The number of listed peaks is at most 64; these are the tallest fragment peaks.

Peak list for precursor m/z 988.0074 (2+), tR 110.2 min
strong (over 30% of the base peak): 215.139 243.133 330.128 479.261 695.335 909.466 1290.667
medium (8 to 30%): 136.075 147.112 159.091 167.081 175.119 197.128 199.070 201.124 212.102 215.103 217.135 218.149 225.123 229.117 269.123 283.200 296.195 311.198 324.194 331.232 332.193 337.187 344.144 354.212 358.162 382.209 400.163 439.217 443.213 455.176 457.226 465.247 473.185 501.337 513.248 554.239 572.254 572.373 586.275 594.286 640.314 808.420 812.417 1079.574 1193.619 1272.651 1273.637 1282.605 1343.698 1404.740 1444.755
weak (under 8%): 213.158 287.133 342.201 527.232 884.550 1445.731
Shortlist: {"ELVDDLPNGLTLTDFGGAK": "near certain"}
Modifications: none; Bonds covered: 15 of 18; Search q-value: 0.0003; Precursor neutral mass: 1974.000 Da
Labelled peaks:
- 147.112: y1
- 201.124: y2-NH3
- 212.102: internal-PN
- 213.158: internal-LV
- 215.103: internal-VD
- 215.139: a2
- 218.149: y2
- 225.123: b2-H2O
- 229.117: internal-DL
- 243.133: b2
- 269.123: internal-PNG
- 324.194: b3-H2O
- 330.128: internal-VDD
- 332.193: y4
- 342.201: b3
- 344.144: internal-DDL
- 382.209: internal-LPNG
- 439.217: b4-H2O
- 443.213: internal-LVDD
- 457.226: b4
- 479.261: y5
- 554.239: b5-H2O
- 572.254: b5
- 594.286: y6
- 695.335: y7
- 808.420: y8
- 909.466: y9
- 1079.574: y11
- 1193.619: y12
- 1272.651: y13-H2O
- 1273.637: y13-NH3
- 1290.667: y13

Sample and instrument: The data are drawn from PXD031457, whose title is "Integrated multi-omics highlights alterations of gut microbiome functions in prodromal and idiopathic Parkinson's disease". Sample conditions: organism: human gut metagenome; material: feces. Digestion was done with trypsin. Source instrument: Q Exactive HF.